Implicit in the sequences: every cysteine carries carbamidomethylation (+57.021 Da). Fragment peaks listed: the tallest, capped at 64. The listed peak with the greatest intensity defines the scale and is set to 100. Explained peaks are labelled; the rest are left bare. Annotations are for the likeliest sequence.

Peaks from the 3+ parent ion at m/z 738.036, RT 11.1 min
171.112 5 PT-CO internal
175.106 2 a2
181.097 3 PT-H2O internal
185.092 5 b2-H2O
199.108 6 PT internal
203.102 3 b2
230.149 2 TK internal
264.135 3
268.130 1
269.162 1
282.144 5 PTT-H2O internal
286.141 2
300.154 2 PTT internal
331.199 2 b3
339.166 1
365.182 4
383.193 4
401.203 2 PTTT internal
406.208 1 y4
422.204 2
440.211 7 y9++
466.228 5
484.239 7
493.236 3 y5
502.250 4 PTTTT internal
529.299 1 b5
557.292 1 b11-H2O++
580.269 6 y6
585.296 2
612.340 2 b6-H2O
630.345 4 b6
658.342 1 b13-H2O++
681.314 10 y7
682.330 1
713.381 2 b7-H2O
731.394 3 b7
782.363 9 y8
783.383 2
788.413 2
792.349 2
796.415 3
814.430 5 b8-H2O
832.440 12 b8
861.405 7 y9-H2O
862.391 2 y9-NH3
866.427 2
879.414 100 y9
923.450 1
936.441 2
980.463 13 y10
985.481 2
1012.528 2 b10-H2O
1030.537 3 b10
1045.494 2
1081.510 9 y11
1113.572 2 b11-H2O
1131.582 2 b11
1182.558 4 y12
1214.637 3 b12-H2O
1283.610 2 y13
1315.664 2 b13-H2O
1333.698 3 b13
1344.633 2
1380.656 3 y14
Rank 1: TTKPTTTTPTTTTPTTSSSSGR [secure]
Formula: C89H154N26O39
Calculated mass: 2211.0866 Da
Bond coverage: 16 of 21
Source protein: Thymocyte nuclear protein 1 (SMACR_08548, A0A8S9A039)
Measured neutral mass: 2211.086 Da
Residues whose order the peaks leave open: P4-T5, S19-R22

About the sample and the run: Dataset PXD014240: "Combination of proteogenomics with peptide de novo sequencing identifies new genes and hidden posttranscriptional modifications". The biological source of the sample is Sordaria macrospora. Sample details: strain: R19027 (wild type); genotype: wild type; genome: PRJNA391581; material: mycelium; time: 7 days; medium: BMM liquid medium; method: trypsin digestion, pH 8. Peptides were generated by digestion with trypsin.